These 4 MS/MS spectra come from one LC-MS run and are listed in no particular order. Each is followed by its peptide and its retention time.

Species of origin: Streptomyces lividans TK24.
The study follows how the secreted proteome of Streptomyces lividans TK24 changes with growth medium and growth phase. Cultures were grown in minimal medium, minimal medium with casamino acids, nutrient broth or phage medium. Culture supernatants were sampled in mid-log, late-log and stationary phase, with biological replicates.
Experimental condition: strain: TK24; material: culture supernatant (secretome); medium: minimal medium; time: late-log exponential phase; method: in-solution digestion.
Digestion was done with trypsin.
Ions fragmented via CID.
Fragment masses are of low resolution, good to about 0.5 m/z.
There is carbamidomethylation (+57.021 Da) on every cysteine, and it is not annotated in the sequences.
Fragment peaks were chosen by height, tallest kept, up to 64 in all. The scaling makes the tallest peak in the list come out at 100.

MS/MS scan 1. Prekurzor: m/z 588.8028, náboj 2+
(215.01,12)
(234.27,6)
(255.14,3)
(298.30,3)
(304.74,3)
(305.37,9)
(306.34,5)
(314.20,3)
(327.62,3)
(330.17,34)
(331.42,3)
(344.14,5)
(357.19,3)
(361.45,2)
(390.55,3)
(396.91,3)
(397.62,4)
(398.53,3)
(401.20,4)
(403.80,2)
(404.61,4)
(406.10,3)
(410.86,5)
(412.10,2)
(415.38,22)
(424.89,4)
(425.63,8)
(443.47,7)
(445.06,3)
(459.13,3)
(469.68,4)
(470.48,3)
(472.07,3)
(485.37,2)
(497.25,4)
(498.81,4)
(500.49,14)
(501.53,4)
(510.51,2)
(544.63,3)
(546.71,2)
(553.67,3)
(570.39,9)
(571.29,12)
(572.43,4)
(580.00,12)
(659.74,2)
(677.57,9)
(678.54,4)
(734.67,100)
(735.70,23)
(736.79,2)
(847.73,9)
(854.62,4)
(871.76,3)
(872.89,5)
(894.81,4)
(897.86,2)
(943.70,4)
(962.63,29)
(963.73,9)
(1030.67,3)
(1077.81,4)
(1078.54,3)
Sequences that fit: {"VDDLGSWVASK": "90%"}
Fragment assignments:
ion	m/z
y2	234.27
y3	305.37
b3	330.17
y4	404.61
a4	415.38
b4	443.47
b5	500.49
b5+i	501.53
prec-H2O²⁺	580.00
y6	677.57
y6+i	678.54
y7	734.67
y7+i	735.70
y8	847.73
b8-H2O	854.62
b9	943.70
y9	962.63
y9+i	963.73
b10	1030.67
y10	1077.81
Elution time: 24.5 minutes

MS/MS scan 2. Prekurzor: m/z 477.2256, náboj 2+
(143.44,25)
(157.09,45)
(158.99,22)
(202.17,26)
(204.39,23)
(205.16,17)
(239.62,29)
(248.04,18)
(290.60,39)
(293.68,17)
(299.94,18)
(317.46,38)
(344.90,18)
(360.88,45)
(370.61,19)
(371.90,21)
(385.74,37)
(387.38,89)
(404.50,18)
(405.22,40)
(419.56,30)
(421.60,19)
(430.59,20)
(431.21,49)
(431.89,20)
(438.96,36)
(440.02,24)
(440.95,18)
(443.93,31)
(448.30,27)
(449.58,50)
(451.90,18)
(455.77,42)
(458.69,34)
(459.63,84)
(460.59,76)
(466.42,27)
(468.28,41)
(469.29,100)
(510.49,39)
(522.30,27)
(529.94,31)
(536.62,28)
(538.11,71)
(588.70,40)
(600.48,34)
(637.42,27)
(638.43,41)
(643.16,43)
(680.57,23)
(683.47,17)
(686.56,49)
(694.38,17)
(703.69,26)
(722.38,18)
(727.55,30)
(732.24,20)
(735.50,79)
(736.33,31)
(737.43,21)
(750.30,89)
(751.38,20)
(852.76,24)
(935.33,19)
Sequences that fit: {"AM(ox)M(ox)EAALKG": "99%"}
Fragment assignments:
ion	m/z
y2	204.39
y3	317.46
y5	459.63
prec-H2O²⁺	468.28
y6	588.70
b6	637.42
y7	735.50
y7+i	736.33
Elution time: 9.4 minutes

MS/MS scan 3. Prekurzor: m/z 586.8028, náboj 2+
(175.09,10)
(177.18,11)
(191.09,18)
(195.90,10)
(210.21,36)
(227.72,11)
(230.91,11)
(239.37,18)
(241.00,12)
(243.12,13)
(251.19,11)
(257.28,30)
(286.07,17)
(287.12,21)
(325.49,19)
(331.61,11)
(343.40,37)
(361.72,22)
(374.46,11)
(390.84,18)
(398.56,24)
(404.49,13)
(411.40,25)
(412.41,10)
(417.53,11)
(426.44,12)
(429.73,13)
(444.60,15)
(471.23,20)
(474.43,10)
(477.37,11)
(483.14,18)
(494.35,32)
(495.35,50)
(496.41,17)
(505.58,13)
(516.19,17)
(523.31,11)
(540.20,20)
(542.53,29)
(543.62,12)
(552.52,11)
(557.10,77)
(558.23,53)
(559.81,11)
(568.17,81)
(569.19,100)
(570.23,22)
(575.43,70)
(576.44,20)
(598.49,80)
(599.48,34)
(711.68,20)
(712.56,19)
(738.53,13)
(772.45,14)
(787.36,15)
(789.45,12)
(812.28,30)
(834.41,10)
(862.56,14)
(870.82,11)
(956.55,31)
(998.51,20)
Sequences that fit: {"DTSGTLYLFR": "99%"}
Fragment assignments:
ion	m/z
y1	175.09
b3-H2O	286.07
b6	575.43
b6+i	576.44
y4	598.49
y4+i	599.48
y5	711.68
b7	738.53
y8	956.55
b9	998.51
Elution time: 27.6 minutes

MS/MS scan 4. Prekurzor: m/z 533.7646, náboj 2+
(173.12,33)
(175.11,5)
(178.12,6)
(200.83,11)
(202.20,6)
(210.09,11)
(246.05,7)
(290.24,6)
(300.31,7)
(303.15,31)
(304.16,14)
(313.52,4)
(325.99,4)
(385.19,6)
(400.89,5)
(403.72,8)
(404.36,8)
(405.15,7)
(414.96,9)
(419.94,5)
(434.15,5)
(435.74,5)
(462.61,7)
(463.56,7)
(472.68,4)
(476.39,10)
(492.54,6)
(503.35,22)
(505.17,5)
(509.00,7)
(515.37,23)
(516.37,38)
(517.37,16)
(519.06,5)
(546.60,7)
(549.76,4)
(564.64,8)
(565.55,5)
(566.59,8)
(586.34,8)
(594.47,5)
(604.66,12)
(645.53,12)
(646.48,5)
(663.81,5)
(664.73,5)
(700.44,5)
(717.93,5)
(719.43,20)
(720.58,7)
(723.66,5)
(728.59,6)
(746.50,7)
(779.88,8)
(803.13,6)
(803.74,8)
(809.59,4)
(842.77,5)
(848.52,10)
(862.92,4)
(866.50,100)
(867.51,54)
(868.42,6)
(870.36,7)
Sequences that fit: {"TVM(ox)DTVTGAR": "99%"}
Fragment assignments:
ion	m/z
a2	173.12
y1	175.11
y3	303.15
y4	404.36
y5	503.35
y6-H2O	586.34
y6	604.66
b6-H2O	645.53
b6-H2O+i	646.48
y7	719.43
y7+i	720.58
b7-H2O	746.50
y8-H2O	848.52
y8	866.50
y8+i	867.51
Elution time: 13.6 minutes